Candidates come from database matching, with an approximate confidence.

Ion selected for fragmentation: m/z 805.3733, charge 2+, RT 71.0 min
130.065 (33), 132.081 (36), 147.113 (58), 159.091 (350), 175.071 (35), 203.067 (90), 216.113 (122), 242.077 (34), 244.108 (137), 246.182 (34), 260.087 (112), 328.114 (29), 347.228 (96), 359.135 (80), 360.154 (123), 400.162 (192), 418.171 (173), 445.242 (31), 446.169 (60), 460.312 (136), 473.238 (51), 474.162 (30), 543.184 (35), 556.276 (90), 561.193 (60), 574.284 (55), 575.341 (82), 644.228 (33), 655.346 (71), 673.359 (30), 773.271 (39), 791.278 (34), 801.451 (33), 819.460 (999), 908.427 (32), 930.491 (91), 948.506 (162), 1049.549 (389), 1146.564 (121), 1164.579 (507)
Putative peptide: SDGWDTEPFDLTVK [very strong]
Elemental formula: C72H104N16O26
Theoretical neutral mass: 1608.7308 Da
Share of listed intensity explained: 90%
From protein: Peptidase M20 dimerisation domain-containing protein (SMACR_06937, A0A8S8ZS56)
Observed mass: 1608.732 Da
Assigned peaks: 147.113 is y1 | 159.091 is Imm-W | 175.071 is a2 | 203.067 is b2 | 216.113 is int GW-28 | 242.077 is b3-18 | 244.108 is int GW | 246.182 is y2 | 260.087 is b3 | 347.228 is y3 | 359.135 is int DGW | 360.154 is int PFD | 418.171 is a4 | 446.169 is b4 | 460.312 is y4 | 473.238 is int PFDL | 474.162 is int DGWD | 543.184 is b5-18 | 561.193 is b5 | 574.284 is y10-17(2+) | 575.341 is y5 | 644.228 is b6-18 | 673.359 is int PFDLTV | 773.271 is b7-18 | 791.278 is b7 | 801.451 is y7-18 | 819.460 is y7 | 930.491 is y8-18 | 948.506 is y8 | 1049.549 is y9 | 1146.564 is y10-18 | 1164.579 is y10

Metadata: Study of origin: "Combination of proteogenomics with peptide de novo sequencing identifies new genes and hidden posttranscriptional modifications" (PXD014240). Organism of origin: Sordaria macrospora. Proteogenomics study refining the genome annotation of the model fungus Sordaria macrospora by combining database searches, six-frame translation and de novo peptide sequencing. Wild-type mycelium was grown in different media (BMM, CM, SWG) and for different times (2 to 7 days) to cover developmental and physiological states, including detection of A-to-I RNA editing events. Experimental condition: strain: R19027 (wild type); genotype: wild type; genome: PRJNA391581; material: mycelium; time: 7 days; medium: BMM liquid medium; method: trypsin digestion, pH 8. Digestion protease: trypsin.